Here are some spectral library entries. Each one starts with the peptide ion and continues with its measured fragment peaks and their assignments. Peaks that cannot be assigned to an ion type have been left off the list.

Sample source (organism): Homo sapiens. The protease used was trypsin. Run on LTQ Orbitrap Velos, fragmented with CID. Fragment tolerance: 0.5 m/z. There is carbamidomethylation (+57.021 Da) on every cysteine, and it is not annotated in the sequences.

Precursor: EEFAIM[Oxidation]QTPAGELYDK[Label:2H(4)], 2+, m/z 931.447
388.2,17 b3-18
389.2,5 b3-18+i
429.3,6 y3
459.3,19 b4-18
542.3,12 y4
543.4,5 y4+i
572.1,8 b5-18
719.3,9 b6-18
728.4,13 y6
729.4,5 y6+i
737.4,7 b6
799.5,6 y7
802.7,18 y14(2+)
896.4,100 y8
948.4,10 b8-18
966.4,8 b8
997.4,43 y9
998.4,34 y9+i
1108.5,17 y10-17
1109.5,11 y10-17+i
1125.5,10 y10
1191.6,5 b11
1254.5,10 y11-18
1272.5,52 y11
1273.6,35 y11+i
1385.7,11 y12
1386.6,10 y12+i
Match confidence: 99%